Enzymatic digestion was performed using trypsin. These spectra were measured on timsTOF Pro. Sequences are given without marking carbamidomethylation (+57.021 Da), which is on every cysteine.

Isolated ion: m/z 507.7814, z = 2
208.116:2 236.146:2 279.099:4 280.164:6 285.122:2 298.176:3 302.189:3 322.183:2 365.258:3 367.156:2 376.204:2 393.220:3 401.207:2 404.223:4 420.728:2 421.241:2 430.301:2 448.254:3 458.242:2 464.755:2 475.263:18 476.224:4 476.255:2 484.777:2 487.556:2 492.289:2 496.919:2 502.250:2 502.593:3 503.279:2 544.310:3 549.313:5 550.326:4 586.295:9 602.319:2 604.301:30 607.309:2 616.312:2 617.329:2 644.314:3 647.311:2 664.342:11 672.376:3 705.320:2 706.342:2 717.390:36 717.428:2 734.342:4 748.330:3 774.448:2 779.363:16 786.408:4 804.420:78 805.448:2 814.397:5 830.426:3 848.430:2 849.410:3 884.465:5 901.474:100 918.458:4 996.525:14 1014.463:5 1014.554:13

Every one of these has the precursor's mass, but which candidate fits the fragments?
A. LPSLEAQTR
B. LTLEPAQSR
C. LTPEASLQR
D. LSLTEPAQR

Answer: A

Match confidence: 0.99
Assignments:
280.164 → b3-H2O
298.176 → b3
404.223 → y3
458.242 → y4-NH3
475.263 → y4
586.295 → y5-H2O
604.301 → y5
717.390 → y6
786.408 → y7-H2O
804.420 → y7
901.474 → y8
1014.554 → precursor